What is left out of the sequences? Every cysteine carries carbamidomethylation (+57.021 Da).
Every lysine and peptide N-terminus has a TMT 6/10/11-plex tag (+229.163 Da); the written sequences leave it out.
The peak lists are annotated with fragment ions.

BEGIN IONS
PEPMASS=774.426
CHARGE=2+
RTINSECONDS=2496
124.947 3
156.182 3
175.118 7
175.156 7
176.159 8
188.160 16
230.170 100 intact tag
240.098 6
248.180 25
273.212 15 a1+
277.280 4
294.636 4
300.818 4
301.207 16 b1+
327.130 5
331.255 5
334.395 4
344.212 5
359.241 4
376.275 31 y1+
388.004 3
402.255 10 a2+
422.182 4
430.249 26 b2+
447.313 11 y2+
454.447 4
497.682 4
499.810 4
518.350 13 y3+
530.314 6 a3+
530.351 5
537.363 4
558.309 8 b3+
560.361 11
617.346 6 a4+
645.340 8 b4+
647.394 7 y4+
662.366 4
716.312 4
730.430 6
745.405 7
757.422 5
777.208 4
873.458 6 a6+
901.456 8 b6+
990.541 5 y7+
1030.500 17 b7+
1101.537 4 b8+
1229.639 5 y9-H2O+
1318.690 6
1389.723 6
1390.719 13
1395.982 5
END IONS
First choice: AEQSQQEAAK - 99%
Modified residues: only the fixed ones
Intensity explained: 59%
Taxon: Homo sapiens
Residues the ladder does not order: none

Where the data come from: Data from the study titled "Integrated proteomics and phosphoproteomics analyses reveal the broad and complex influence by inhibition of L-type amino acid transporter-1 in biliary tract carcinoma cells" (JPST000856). Material from Homo sapiens was analysed. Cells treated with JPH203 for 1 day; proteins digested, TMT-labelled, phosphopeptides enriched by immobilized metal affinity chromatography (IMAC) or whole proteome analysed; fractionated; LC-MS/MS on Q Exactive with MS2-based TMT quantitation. Experimental condition: strain: KKU-213; material: biliary tract cancer cells; extract: whole proteome. The enzyme used for digestion was trypsin. Instrument = Q Exactive.